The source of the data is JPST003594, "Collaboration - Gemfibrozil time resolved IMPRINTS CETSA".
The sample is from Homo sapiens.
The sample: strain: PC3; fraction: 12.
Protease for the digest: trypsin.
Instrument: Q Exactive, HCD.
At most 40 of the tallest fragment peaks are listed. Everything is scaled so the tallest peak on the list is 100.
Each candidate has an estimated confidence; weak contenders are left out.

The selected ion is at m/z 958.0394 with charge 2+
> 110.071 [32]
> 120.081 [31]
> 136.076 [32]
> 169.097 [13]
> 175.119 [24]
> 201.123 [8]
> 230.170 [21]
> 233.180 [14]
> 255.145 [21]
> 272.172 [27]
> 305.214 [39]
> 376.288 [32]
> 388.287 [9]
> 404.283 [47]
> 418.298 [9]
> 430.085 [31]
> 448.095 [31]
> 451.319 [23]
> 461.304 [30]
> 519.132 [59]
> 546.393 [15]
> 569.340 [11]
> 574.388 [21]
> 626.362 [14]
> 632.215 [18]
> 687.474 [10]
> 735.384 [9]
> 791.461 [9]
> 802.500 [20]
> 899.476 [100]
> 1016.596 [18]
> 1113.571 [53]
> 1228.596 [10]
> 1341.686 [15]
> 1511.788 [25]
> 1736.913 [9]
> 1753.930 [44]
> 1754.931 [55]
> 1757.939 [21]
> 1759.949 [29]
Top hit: [+304.2071]-VGILDVDLC[+57.0215]GPSIPR [confident]
Modifications: a TMTpro tag on the N-terminus and carbamidomethylation on C9; Elemental formula: C78[13C]7H144N20[15N]2O25S; Calculated mass: 1914.0569 Da; Error: +3.8 ppm; Bonds covered: 10 of 14; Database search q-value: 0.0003; Protein: Cytosolic Fe-S cluster assembly factor NUBP2 (NUBP2, Q9Y5Y2); Species: Homo sapiens; Neutral mass: 1914.064 Da
Marked peaks: {"y1": 175.119, "internal SI": 201.123, "y2-NH3": 255.145, "y2": 272.172, "whole tag": 305.214, "a1": 376.288, "b1": 404.283, "b2": 461.304, "a3": 546.393, "y5": 569.340, "b3": 574.388, "y6": 626.362, "b4": 687.474, "b5": 802.500, "y8": 899.476, "b7": 1016.596, "y10": 1113.571, "y11": 1228.596, "y12": 1341.686, "y14": 1511.788}